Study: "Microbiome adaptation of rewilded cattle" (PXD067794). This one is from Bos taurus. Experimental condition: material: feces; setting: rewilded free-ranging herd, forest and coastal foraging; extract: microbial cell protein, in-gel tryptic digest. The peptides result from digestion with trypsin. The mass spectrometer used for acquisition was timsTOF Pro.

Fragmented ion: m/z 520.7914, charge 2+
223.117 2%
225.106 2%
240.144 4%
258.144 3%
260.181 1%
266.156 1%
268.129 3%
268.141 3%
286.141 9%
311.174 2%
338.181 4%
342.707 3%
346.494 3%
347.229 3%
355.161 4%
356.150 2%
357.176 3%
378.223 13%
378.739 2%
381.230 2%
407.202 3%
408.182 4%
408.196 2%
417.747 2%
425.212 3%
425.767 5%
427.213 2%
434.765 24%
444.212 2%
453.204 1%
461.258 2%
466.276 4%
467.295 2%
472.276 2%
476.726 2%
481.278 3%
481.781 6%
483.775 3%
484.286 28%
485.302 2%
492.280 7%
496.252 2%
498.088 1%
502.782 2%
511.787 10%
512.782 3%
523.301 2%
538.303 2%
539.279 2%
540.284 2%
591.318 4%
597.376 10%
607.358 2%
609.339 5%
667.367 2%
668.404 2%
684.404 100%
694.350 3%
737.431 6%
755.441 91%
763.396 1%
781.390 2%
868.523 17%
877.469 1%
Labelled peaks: 347.229 y3 +SLK, 484.286 y4 +H, 597.376 y5 +I, 684.404 y6 +S, 342.707 y6²⁺, 755.441 y7 +A, 378.223 y7²⁺, 868.523 y8 +L, 434.765 y8²⁺, 492.280 y9²⁺ +N(deam), 286.141 b3 +GN(deam)L, 357.176 b4 +A, 444.212 b5 +S, 694.350 b7 +IH, 781.390 b8 +S, 466.276 y4-H2O, 667.367 y6-NH3, 737.431 y7-H2O, 425.767 y8-H2O²⁺, 483.775 y9-NH3²⁺, 268.129 b3-H2O, 539.279 b6-H2O, 258.144 a3, 511.787 precursor-H2O²⁺, 338.181 int. SIH, 425.212 int. SIHS
Proposed sequence: GN(deam)LASIHSLK (0.99)
Modifications: deamidation on N2
Calculated monoisotopic mass: 1039.5662 Da
Intensity explained: 80%
Bond coverage: 8 of 9
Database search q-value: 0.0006
Organism: Bos taurus
Neutral mass: 1039.568 Da
Order taken from the database: L9-K10